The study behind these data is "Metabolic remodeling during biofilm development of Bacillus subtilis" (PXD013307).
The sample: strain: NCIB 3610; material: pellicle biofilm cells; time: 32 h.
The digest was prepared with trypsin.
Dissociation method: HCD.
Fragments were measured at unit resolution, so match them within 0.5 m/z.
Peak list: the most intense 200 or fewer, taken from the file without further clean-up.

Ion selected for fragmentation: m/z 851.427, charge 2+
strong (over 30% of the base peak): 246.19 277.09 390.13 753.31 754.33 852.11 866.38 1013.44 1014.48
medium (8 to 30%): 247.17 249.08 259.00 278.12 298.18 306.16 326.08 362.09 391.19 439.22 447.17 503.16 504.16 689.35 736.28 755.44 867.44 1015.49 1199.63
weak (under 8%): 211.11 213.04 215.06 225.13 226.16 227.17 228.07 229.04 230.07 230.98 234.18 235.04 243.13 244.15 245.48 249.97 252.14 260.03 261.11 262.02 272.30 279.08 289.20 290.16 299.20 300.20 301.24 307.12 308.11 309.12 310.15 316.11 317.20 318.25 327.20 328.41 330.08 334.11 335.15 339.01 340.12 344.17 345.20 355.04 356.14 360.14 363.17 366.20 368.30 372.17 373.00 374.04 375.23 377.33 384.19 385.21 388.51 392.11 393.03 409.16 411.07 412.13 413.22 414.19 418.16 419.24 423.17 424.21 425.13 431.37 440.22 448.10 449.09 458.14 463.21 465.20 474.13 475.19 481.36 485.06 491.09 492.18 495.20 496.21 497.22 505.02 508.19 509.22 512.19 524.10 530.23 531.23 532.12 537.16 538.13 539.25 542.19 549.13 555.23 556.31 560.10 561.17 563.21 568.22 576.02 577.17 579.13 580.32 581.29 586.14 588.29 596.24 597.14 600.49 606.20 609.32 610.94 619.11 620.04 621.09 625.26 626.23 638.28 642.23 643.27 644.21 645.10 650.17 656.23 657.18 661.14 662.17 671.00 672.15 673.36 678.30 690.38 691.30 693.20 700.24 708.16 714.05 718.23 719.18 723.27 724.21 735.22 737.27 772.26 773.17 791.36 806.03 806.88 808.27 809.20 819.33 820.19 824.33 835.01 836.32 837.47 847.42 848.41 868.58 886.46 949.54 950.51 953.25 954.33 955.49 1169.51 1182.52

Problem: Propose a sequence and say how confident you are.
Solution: M[Oxidation]EILWFIPTHGDAR (prob. 99%)

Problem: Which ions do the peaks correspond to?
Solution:
ion	m/z
y2	246.19
y4	418.16
y5	555.23
y6	656.23
y7	753.31
y8	866.38
y9	1013.44
y10	1199.63
b2	277.09
b3	390.13
b4	503.16
b5	689.35
b6	836.32
b7	949.54
y7-17	736.28
y8-18	848.41
b2-18	259.00
b3-18	372.17
a2	249.08
a3	362.09
b3 isotope	391.19
b4 isotope	504.16
y5 isotope	556.31
b5 isotope	690.38
y7-17 isotope	737.27
y7 isotope	754.33

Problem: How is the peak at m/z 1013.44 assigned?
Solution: Identity of m/z 1013.44: y9 - the last 9 residues (FIPTHGDAR), charge 1+.

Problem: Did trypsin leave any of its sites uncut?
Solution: No site was missed.

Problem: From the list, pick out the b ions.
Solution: b2, b3, b4, b5, b6 and b7.

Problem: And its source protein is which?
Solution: Alkanesulfonate monooxygenase (ssuD, P40402), residues 1 to 14.